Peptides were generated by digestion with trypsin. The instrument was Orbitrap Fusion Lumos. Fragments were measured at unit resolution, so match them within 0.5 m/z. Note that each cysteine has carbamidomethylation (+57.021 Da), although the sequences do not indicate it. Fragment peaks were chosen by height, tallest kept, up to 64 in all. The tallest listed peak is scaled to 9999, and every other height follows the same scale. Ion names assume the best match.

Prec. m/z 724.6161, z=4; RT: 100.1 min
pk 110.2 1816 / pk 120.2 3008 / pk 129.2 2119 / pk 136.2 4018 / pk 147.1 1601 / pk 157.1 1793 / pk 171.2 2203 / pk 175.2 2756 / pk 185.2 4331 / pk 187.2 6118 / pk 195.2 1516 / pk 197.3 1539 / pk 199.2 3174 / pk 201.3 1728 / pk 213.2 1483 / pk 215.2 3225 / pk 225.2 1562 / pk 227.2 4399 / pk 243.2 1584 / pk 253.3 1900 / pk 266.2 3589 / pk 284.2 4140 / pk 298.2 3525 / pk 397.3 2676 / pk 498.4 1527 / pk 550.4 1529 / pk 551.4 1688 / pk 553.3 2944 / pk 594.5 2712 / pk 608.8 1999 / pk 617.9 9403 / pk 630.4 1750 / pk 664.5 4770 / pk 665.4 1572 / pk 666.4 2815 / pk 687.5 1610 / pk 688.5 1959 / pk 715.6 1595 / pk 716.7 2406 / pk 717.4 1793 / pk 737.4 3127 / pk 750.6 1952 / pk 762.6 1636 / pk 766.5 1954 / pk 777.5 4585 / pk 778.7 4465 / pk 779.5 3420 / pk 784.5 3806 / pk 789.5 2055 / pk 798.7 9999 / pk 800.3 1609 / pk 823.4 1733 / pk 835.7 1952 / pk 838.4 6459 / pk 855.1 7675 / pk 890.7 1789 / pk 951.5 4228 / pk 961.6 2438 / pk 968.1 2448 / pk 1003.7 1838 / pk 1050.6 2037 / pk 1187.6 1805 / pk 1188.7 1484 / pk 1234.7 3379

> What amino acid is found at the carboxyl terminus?
The residue is arginine (R).

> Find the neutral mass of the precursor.
First m/z − 1.00728, then × 4: 2894.435 Da.

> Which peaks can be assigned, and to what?
110.2 [imm H]; 136.2 [imm Y]; 157.1 [y1-H2O]; 175.2 [y1]; 195.2 [b2]; 266.2 [b3]; 550.4 [y4]; 551.4 [b6]; 594.5 [y10^2]; 664.5 [y5]; 665.4 [y5 isotope]; 688.5 [b12^2]; 716.7 [b13^2]; 777.5 [y6]; 789.5 [b14-H2O^2]; 798.7 [b14^2]; 855.1 [b15^2]; 890.7 [y7]; 961.6 [y8]; 968.1 [b17^2]; 1003.7 [b18^2]; 1187.6 [y10]; 1188.7 [y10 isotope]

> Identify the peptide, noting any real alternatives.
{"HGAVSVM[Oxidation]QYRDDGYLPEALLNYLVR": "almost certain"}